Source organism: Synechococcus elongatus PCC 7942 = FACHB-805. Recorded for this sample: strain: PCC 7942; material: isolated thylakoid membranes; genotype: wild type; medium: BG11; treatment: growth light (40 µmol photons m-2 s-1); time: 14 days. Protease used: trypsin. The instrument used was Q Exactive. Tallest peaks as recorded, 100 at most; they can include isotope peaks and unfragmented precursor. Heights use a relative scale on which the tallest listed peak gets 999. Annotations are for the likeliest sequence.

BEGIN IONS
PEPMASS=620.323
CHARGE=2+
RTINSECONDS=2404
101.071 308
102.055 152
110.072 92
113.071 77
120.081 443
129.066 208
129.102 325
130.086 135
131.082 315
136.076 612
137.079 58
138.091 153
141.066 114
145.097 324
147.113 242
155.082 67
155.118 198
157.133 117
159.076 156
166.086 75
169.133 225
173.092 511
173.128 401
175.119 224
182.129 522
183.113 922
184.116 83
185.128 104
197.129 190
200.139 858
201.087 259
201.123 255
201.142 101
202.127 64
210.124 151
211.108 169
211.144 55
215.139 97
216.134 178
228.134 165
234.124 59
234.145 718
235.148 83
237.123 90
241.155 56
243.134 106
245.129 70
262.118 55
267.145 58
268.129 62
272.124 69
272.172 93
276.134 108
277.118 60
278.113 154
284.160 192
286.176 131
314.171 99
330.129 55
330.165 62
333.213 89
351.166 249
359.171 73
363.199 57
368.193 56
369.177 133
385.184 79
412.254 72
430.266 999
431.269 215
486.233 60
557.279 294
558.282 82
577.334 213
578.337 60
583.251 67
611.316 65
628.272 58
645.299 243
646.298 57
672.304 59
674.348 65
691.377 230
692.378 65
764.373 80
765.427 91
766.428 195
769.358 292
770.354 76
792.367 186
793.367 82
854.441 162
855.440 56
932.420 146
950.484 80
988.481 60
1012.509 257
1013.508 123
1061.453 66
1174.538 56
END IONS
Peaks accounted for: 147.113 [y1]; 234.145 [y2]; 333.213 [y3]; 430.266 [y4]; 577.334 [y5]; 691.377 [y6]; 854.441 [y7]; 1012.509 [y9]; 228.134 [b2]; 129.102 [y1-H2O]; 130.086 [y1-NH3]; 216.134 [y2-H2O]; 412.254 [y4-H2O]; 674.348 [y6-NH3]; 210.124 [b2-H2O]; 211.108 [b2-NH3]; 267.145 [b3-H2O]; 268.129 [b3-NH3]; 368.193 [b4-H2O]; 369.177 [b4-NH3]; 645.299 [b6-H2O]; 792.367 [b7-H2O]; 988.481 [b9-H2O]; 101.071 [a1]; 200.139 [a2]; 611.316 [parent-H2O(2+)]; 131.082 [internal GT-CO]; 141.066 [internal GT-H2O]; 159.076 [internal GT]; 169.133 [internal PV-CO]; 197.129 [internal PV]; 234.124 [internal NF-CO]; 245.129 [internal FP]; 262.118 [internal NF]; 278.113 [internal YN]; 284.160 [internal PVS]; 359.171 [internal NFP]; 120.081 [immonium F]; 136.076 [immonium Y]; 137.079 [immonium Y 13C]; 201.142 [a2 13C]; 235.148 [y2 13C]; 431.269 [y4 13C]; 578.337 [y5 13C]; 646.298 [b6-H2O 13C]; 692.378 [y6 13C]; 793.367 [b7-H2O 13C]; 855.440 [y7 13C]; 1013.508 [y9 13C]
Possible sequences: {"QVGTYNFPVSK": 0.99}
Explained intensity: 55%; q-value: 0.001; From protein: Oxalate decarboxylase (Synpcc7942_2388, Q31KK1); Position in protein: 69-79; Stretches of unproven order: Q1-V2, G3-T4